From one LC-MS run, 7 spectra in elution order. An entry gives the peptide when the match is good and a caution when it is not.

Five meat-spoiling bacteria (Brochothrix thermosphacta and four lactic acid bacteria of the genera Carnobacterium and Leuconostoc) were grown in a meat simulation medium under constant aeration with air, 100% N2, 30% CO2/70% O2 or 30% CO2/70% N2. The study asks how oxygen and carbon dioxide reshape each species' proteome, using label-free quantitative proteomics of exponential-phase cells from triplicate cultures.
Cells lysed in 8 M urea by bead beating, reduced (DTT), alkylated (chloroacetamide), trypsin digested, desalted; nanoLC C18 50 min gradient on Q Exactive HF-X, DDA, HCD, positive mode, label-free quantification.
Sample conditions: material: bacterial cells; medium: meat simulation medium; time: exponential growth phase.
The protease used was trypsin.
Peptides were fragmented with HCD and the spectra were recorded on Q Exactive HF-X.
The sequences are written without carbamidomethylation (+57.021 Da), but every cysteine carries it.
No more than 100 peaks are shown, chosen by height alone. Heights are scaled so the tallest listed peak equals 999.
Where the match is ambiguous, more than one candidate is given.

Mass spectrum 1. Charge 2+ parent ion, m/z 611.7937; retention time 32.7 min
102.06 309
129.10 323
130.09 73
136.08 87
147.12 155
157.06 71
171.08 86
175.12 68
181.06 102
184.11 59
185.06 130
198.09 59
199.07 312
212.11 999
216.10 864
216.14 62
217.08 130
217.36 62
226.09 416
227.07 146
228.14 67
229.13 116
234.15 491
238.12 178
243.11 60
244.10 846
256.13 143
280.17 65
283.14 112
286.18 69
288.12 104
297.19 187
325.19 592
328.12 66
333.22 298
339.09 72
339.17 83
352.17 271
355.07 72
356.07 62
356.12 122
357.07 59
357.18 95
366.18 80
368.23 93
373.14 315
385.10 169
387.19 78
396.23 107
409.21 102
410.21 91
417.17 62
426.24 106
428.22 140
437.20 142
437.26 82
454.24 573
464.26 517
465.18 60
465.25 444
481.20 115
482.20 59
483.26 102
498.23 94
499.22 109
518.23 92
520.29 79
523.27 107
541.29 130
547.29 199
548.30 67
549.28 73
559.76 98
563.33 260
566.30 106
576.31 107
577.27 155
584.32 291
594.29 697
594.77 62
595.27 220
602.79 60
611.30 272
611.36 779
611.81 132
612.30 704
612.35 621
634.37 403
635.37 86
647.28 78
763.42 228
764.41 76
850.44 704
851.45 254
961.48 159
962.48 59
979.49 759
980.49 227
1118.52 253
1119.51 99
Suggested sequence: QDESMDELKK
ID confidence: fair
Annotated peaks:
216.10 → a2
244.10 → b2
979.49 → y8
850.44 → y7
226.09 → b2-H2O
129.10 → y1-H2O
373.14 → b3
102.06 → imm E
851.45 → y7 isotope
763.42 → y6
980.49 → y8 isotope
961.48 → y8-H2O
147.12 → y1
227.07 → b2-NH3
356.12 → b3-NH3
764.41 → y6 isotope
130.09 → y1-NH3
602.79 → precursor-H2O++
962.48 → y8-H2O isotope

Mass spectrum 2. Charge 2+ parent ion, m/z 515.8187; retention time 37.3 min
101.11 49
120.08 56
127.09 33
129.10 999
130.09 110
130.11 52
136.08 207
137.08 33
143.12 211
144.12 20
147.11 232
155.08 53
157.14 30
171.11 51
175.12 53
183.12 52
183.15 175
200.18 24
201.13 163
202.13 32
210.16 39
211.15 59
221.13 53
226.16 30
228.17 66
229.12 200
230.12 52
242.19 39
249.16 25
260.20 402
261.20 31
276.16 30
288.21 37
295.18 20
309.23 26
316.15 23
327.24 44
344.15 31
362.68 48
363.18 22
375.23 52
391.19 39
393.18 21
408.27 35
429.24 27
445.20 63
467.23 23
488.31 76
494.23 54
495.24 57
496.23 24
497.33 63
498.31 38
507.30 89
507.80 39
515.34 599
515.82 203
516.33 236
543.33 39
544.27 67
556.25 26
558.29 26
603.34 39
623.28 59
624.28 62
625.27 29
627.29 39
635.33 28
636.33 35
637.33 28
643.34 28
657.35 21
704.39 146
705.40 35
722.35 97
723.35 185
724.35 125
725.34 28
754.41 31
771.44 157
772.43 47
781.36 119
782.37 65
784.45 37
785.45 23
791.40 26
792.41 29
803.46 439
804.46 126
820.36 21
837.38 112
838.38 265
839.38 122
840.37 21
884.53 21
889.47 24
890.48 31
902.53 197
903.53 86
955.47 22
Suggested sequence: KVVTDLDLK
ID confidence: firm
Mods: none
Calculated monoisotopic mass: 1029.6070 Da
Bond coverage: 8 of 8
Annotated peaks:
129.10 → y1-H2O
803.46 → y7
260.20 → y2
147.11 → y1
515.82 → precursor++
902.53 → y8
771.44 → b7
704.39 → y6
804.46 → y7 isotope
130.09 → y1-NH3
507.30 → precursor-NH3++
903.53 → y8 isotope
488.31 → y4
228.17 → b2
445.20 → int TDLD
211.15 → b2-NH3
130.11 → y1-H2O isotope
375.23 → y3
101.11 → a1
772.43 → b7 isotope
327.24 → b3
210.16 → b2-H2O
242.19 → y2-H2O
603.34 → y5
543.33 → b5
705.40 → y6 isotope
261.20 → y2 isotope
754.41 → b7-NH3
344.15 → int DLD
429.24 → int VTDL
309.23 → b3-H2O
200.18 → a2
316.15 → int VTD

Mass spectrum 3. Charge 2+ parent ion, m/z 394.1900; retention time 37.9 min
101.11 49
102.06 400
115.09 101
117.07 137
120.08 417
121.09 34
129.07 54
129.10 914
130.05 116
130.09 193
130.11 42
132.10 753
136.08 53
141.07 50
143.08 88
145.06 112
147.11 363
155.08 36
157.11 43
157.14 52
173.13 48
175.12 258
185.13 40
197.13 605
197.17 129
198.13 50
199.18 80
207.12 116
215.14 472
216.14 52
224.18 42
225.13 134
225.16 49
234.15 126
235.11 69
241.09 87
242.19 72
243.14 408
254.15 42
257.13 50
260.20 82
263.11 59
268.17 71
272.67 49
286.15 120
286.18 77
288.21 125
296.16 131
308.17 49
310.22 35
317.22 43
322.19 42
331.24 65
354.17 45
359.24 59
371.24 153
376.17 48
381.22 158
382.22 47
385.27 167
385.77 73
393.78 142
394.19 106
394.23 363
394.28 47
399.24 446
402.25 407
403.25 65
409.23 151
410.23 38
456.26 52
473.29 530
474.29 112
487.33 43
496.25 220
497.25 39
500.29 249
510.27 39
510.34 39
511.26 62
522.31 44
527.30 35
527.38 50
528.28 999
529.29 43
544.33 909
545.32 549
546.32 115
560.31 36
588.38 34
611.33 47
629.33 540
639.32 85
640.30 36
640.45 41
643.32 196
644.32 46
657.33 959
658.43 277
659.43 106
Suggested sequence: GSFDFSK
ID confidence: good
Mods: none
Calculated monoisotopic mass: 786.3548 Da
Bond coverage: 5 of 6
Annotated peaks:
129.10 → y1-H2O
120.08 → imm F
147.11 → y1
496.25 → y4
643.32 → y5
130.09 → y1-NH3
381.22 → y3
117.07 → a2
234.15 → y2
145.06 → b2
101.11 → imm K
382.22 → y3 isotope
644.32 → y5 isotope
130.11 → y1-H2O isotope
497.25 → y4 isotope
121.09 → imm F isotope

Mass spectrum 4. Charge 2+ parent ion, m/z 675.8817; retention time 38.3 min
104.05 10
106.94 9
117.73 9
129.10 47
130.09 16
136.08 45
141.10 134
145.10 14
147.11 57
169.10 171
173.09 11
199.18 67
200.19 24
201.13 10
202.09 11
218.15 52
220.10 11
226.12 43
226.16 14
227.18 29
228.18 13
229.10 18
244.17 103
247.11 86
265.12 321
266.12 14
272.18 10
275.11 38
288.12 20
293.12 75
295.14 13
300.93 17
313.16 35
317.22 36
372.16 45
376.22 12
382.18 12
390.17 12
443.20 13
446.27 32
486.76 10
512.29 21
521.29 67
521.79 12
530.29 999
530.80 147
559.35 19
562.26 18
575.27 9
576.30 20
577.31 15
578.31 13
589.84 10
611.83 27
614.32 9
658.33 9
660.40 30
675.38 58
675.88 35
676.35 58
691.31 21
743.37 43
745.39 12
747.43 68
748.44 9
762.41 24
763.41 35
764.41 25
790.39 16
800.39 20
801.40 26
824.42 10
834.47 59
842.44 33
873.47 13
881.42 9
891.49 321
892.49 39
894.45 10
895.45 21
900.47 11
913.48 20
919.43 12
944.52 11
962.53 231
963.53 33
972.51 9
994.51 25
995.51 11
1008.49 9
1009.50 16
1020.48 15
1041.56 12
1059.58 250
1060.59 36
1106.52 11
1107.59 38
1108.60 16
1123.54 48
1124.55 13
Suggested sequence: TADASGAHGIIIPK
ID confidence: good
Mods: none
Calculated monoisotopic mass: 1349.7303 Da
Bond coverage: 6 of 13
Annotated peaks:
244.17 → y2
147.11 → y1
129.10 → y1-H2O
1107.59 → b12
675.88 → precursor++
994.51 → b11
288.12 → b3
130.09 → y1-NH3
1108.60 → b12 isotope
145.10 → a2
226.16 → y2-H2O
173.09 → b2
995.51 → b11 isotope
589.84 → y12++
881.42 → b10
Further peaks fit a co-eluting peptide: EYPAGSSTLEVAK, 2+, precursor 676.35. Ions: y2 218.15, b2 293.12, y3 317.22, b3 390.17, y4 446.27, y5 559.35, y6 660.40, y7 747.43, y8 834.47, y9 891.49, y10 962.53, y11 1059.58

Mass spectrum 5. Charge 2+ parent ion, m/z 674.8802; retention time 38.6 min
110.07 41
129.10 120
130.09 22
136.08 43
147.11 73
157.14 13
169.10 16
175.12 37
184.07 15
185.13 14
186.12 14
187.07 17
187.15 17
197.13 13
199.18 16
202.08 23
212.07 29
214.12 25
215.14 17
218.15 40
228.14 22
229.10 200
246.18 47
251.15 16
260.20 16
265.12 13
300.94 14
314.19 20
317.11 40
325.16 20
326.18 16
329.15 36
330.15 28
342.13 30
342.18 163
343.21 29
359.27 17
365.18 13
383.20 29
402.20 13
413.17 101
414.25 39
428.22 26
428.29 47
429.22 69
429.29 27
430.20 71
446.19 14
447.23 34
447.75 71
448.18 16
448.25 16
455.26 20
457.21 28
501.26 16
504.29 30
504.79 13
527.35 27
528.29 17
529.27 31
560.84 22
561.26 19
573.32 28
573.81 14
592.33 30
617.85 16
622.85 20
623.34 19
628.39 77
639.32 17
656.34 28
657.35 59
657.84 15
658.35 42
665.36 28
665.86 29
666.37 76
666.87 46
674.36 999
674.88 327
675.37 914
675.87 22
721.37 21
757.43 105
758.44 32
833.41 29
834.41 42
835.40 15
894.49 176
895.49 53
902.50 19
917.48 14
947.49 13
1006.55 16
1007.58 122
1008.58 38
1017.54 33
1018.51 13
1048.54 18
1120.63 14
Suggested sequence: NNILHETIAPAR
ID confidence: firm
Mods: none
Calculated monoisotopic mass: 1347.7259 Da
Bond coverage: 8 of 11
Annotated peaks:
674.88 → precursor++
229.10 → b2
894.49 → y8
342.18 → b3
1007.58 → y9
757.43 → y7
628.39 → y6
666.37 → precursor-NH3++
447.75 → y8++
895.49 → y8 isotope
666.87 → precursor-NH3++ isotope
110.07 → imm H
414.25 → y4
1008.58 → y9 isotope
175.12 → y1
592.33 → b5
504.29 → y9++
665.86 → precursor-H2O++
343.21 → y3
212.07 → b2-NH3
228.14 → int NI
560.84 → y10++
721.37 → b6
325.16 → b3-NH3
314.19 → a3
455.26 → b4
187.15 → int TI-CO
215.14 → int TI
251.15 → int LH
1006.55 → b9
448.25 → y8++ isotope
169.10 → int AP
326.18 → y3-NH3
917.48 → b8-H2O
185.13 → int IA
157.14 → int IA-CO
197.13 → int TI-H2O

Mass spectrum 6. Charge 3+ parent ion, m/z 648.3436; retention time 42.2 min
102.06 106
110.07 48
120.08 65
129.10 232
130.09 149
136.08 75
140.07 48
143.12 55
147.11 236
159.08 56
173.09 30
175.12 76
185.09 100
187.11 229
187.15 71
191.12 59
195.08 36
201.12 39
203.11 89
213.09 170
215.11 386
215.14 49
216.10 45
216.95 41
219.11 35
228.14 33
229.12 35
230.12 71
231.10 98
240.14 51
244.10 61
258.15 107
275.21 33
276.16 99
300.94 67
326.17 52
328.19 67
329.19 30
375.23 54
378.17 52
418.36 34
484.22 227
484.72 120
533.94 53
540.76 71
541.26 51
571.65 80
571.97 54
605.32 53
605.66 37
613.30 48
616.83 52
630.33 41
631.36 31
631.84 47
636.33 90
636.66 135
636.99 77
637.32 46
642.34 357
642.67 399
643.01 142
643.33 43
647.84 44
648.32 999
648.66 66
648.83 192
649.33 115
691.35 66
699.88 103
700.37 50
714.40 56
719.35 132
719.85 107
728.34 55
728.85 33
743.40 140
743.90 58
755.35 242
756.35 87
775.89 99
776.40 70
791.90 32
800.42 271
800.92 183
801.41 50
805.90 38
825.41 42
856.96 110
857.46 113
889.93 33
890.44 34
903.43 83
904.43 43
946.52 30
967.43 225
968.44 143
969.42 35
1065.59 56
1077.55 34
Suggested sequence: ETINSHYDRLPEIVEK
ID confidence: firm
Mods: none
Calculated monoisotopic mass: 1941.9796 Da
Bond coverage: 10 of 15
Annotated peaks:
642.67 → precursor-H2O+++ isotope
642.34 → precursor-H2O+++
800.42 → y13++
147.11 → y1
129.10 → y1-H2O
800.92 → y13++ isotope
213.09 → b2-H2O
130.09 → y1-NH3
643.01 → precursor-H2O+++ 2nd isotope
743.40 → y12++
719.35 → b12-H2O++
857.46 → y14++ isotope
856.96 → y14++
258.15 → y2-H2O
719.85 → b12-H2O++ isotope
102.06 → a1
699.88 → y11++
276.16 → y2
775.89 → b13-H2O++
231.10 → b2
203.11 → a2
571.65 → y14+++
136.08 → imm Y
187.15 → int TI-CO
776.40 → b13-H2O++ isotope
691.35 → y11-NH3++
743.90 → y12++ isotope
714.40 → y6
728.34 → b12++
375.23 → y3
533.94 → y13+++
326.17 → b3-H2O
215.14 → int TI
110.07 → imm H
825.41 → b14-H2O++
201.12 → int VE-CO
229.12 → int VE
890.44 → b15-H2O++ isotope
889.93 → b15-H2O++
228.14 → int IN
728.85 → b12++ isotope
791.90 → y13-NH3++
631.36 → y10++
329.19 → int TIN

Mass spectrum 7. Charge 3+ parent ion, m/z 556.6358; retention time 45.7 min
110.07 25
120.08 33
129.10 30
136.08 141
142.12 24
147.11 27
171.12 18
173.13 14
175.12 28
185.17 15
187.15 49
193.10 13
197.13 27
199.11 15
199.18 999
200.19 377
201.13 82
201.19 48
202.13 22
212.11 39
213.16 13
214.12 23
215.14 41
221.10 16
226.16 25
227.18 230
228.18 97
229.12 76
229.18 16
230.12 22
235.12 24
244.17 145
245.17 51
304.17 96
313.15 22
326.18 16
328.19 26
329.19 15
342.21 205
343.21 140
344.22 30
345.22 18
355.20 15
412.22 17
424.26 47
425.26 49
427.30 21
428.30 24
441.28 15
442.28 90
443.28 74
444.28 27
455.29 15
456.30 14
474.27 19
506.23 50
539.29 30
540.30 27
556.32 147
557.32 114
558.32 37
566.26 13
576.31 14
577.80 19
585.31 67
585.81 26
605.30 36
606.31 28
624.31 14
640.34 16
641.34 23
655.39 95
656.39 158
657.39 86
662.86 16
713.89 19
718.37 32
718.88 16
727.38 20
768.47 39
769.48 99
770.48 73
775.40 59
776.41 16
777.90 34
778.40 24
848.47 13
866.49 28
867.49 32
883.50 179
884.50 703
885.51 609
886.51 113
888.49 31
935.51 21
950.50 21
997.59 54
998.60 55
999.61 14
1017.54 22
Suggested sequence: LTEIGHEIGLVSDER
ID confidence: good
Mods: none
Calculated monoisotopic mass: 1666.8526 Da
Bond coverage: 13 of 14
Annotated peaks:
304.17 → y2
775.40 → y7
506.23 → y4
187.15 → a2
215.14 → b2
605.30 → y5
777.90 → y14++
888.49 → y8
175.12 → y1
606.31 → y11++
197.13 → b2-H2O
110.07 → imm H
778.40 → y14++ isotope
1017.54 → y9
950.50 → b9
727.38 → y13++
577.80 → y10++
662.86 → y12++
776.41 → y7 isotope
Further peaks fit a co-eluting peptide: LIDIVNPTPK, 2+, precursor 555.34. Ions: y1 147.11, b2 227.18, y2 244.17, b3 342.21, y3 345.22, b4 455.29, y5 556.32, y6 655.39, y7 768.47, y8 883.50